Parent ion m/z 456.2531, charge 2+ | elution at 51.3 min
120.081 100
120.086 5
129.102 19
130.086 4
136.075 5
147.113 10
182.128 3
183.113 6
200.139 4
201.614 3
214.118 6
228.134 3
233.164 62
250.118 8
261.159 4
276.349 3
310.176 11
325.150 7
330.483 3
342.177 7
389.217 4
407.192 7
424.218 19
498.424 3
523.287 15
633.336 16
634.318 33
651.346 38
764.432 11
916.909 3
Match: FIQVNYK (0.99)
Mods: none | Chemical formula: C44H66N10O11 | Calculated monoisotopic mass: 910.4913 Da | Share of listed intensity explained: 86% | Bond coverage: 6 of 6 | Protein's organism: Trichoplusia ni | Observed mass: 910.492 Da
Peak identities: 147.113 is y1; 310.176 is y2; 424.218 is y3; 523.287 is y4; 651.346 is y5; 764.432 is y6; 261.159 is b2; 389.217 is b3; 129.102 is y1-H2O; 130.086 is y1-NH3; 407.192 is y3-NH3; 634.318 is y5-NH3; 233.164 is a2; 200.139 is QV-CO internal; 214.118 is VN internal; 228.134 is QV internal; 342.177 is QVN internal; 120.081 is imm. F; 136.075 is imm. Y

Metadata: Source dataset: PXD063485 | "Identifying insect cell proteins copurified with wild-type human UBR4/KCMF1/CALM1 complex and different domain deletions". In terms of species, the sample is from Trichoplusia ni. Recorded for this sample: strain: High Five cells; material: purified recombinant human UBR4/KCMF1/CALM1 complex with copurified insect proteins; extract: HisTrap affinity and size-exclusion purification. The peptides come from proteins digested with trypsin. The spectra come from Orbitrap Exploris 480, and fragmentation was by HCD.